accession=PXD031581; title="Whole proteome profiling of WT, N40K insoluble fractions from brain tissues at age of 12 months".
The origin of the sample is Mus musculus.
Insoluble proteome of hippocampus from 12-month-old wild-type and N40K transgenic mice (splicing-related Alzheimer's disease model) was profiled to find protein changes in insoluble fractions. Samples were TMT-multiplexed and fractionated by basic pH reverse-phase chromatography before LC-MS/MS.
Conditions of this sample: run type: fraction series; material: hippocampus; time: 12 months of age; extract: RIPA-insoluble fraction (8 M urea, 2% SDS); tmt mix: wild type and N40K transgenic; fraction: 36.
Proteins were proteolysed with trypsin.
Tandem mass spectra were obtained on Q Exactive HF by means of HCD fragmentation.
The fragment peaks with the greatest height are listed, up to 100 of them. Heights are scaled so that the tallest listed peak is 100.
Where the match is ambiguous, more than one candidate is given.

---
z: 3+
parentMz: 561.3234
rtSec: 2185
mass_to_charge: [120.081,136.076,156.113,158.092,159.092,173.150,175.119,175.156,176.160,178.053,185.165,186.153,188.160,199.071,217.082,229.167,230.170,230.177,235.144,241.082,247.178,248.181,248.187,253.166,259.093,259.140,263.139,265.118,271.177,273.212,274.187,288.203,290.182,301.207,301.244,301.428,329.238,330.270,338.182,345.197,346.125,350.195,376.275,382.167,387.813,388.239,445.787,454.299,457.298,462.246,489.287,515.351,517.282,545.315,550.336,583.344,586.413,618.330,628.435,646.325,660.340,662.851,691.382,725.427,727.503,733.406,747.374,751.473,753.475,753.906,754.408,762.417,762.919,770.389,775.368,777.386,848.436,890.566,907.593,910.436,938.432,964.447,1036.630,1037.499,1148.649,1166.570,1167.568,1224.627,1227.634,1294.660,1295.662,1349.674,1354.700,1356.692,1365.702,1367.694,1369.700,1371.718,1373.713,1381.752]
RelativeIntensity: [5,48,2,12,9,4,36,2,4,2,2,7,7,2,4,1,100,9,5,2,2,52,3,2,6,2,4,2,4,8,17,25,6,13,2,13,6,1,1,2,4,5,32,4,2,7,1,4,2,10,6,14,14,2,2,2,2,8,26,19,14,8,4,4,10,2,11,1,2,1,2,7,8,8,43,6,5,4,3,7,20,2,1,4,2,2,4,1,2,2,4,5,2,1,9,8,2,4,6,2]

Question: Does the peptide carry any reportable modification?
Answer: Yes, it has a TMT 6/10/11-plex tag on the N-terminus and a TMT 6/10/11-plex tag on K10.

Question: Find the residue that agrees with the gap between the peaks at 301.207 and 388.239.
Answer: The interval measures 87.032 and matches serine (S), residue mass 87.032.

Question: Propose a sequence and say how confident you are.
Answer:
  (+229.16)-ASEEEYVIRK(+229.16) - 99%

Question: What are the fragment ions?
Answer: 376.275 is y(1) | 907.593 is y(5) | 454.299 is y(5)++ | 1036.630 is y(6) | 583.344 is y(7)++ | 1381.752 is y(9) | 691.382 is y(9)++ | 301.207 is b(1) | 388.239 is b(2) | 517.282 is b(3) | 646.325 is b(4) | 775.368 is b(5) | 938.432 is b(6) | 1037.499 is b(7) | 515.351 is y(2)-NH3 | 628.435 is y(3)-NH3 | 727.503 is y(4)-NH3 | 890.566 is y(5)-NH3 | 445.787 is y(5)-NH3++ | 1148.649 is y(7)-NH3 | 273.212 is a(1) | 489.287 is a(3) | 618.330 is a(4) | 747.374 is a(5) | 910.436 is a(6) | 346.125 is internal-SEE | 136.076 is imm(Y) | 230.170 is whole tag

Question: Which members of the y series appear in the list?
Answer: y1, y5, y6, y7 and y9.

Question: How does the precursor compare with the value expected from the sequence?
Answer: Calc. m/z 561.3224, error +1.9 ppm.

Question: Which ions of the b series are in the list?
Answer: b1, b2, b3, b4, b5, b6 and b7.